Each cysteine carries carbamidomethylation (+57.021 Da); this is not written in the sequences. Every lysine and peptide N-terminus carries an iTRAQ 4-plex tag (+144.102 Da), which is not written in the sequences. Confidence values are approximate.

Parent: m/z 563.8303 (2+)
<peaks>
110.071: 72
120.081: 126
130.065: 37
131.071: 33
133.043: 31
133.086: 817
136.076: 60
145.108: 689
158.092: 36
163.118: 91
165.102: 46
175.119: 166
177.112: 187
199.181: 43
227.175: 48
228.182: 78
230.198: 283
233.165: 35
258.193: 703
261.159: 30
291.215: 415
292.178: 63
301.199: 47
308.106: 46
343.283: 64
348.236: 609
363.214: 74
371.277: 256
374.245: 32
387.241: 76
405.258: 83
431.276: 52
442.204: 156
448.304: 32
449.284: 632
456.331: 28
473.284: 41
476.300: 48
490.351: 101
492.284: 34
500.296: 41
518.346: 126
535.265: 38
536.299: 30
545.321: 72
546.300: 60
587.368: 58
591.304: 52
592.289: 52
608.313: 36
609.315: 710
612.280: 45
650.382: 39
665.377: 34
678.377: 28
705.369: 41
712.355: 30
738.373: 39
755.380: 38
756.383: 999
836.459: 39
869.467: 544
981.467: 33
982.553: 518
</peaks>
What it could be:
1. LLFCTGK: 0.50
2. LIFCTGK: 0.50
Observed mass: 1125.646 Da
Assigned peaks, taking the likeliest candidate: y(5) (756.38), y(4) (609.32), b(1) (258.19), tag ion (145.11), y(3) (449.28), y(2) (348.24), y(6) (869.47), y(1) (291.22), a(1) (230.20), b(2) (371.28), imm. F (120.08), b(3) (518.35), a(3) (490.35), a(2) (343.28), y(4)-NH3 (592.29), y(4)-H2O (591.30), y(3)-H2O (431.28), int FC (308.11), y(5)-H2O (738.37), a(4) (650.38), int LF-CO (233.17), imm. C(cam) (133.04), int LF (261.16), b(4) (678.38)

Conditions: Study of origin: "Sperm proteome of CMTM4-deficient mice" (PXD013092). Sample organism: Mus musculus. Recorded for this sample: material: sperm; itraq mix: Cmtm4 knockout and wild type. enzyme=trypsin. Mass spectrometer used: Q Exactive.